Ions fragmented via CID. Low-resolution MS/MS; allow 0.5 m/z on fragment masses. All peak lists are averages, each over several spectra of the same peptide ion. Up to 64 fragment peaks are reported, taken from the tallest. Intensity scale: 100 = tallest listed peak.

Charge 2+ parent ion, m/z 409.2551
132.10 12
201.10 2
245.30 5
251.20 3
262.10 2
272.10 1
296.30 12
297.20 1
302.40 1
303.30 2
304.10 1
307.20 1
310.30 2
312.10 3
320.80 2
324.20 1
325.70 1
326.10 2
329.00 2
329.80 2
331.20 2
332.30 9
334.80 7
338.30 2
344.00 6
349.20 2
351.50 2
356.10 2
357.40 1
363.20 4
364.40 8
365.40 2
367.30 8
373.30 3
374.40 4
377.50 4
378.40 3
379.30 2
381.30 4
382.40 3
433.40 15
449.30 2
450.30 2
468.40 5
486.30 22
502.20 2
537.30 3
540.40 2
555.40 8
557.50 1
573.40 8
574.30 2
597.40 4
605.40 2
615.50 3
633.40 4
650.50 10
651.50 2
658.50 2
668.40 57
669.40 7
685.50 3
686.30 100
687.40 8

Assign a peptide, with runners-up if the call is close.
{"LASLTSLI": "99%"}

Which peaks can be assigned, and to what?
132.10 = y1, 245.30 = y2, 332.30 = y3, 367.30 = b4-18, 433.40 = y4, 468.40 = b5-18, 486.30 = b5, 555.40 = b6-18, 573.40 = b6, 574.30 = b6 iso1, 615.50 = y6-18, 633.40 = y6, 658.50 = a7, 668.40 = b7-18, 669.40 = b7-18 iso1, 686.30 = b7, 687.40 = b7 iso1

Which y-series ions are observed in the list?
y1, y2, y3, y4 and y6.

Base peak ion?
It is b7 at m/z 686.30: the first 7 residues (LASLTSL), charge 1+.

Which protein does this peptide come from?
5-amino-6-(5-phospho-D-ribitylamino)uracil phosphatase YigB (yigB, P0ADP0), residues 231 to 238.

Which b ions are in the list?
b5, b6 and b7.